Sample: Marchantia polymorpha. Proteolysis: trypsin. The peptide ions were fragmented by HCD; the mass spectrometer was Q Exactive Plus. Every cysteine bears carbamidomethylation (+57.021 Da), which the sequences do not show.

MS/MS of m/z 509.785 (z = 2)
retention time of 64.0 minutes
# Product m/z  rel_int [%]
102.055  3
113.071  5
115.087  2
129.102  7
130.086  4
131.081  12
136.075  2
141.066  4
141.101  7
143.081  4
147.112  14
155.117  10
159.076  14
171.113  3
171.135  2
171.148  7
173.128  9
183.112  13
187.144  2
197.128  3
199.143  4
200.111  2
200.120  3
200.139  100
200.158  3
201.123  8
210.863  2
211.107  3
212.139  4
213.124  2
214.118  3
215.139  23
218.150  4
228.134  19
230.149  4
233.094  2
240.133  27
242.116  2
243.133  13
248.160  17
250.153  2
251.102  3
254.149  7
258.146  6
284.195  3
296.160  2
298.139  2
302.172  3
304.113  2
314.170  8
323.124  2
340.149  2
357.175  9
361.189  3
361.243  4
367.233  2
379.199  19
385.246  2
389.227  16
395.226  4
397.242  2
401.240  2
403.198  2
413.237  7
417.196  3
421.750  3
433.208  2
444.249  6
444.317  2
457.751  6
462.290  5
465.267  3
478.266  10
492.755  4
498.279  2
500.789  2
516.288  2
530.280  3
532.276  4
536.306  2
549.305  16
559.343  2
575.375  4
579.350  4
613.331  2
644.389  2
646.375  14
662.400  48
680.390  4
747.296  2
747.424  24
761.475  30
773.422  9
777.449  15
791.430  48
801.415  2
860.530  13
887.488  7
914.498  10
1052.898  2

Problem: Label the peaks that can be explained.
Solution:
147.112  y1 +K
248.160  y2 +T
379.199  y3 +M
478.266  y4 +V
549.305  y5 +A
791.430  y7 +EI
228.134  b2 +NI
357.175  b3 +E
129.102  y1-H2O
130.086  y1-NH3
230.149  y2-H2O
361.189  y3-H2O
532.276  y5-NH3
773.422  y7-H2O
887.488  y8-NH3
444.249  y8-NH3++
211.107  b2-NH3
340.149  b3-NH3
200.139  a2
171.113  int(AV)
215.139  int(IE-CO)
233.094  int(MT)
243.133  int(IE)
284.195  int(IAV)
296.160  int(EIA-H2O)
314.170  int(EIA)
403.198  int(AVMT)
413.237  int(EIAV)
102.055  immonium E

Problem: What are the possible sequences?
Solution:
1. NIEIAVMTK 0.99
Probable second peptide in the scan: GTVVSLTLTK, charge 2, m/z 509.81; its peaks: b2 159.076, b3 258.146, y3 361.243, y4 462.290, y5 575.375, y7 761.475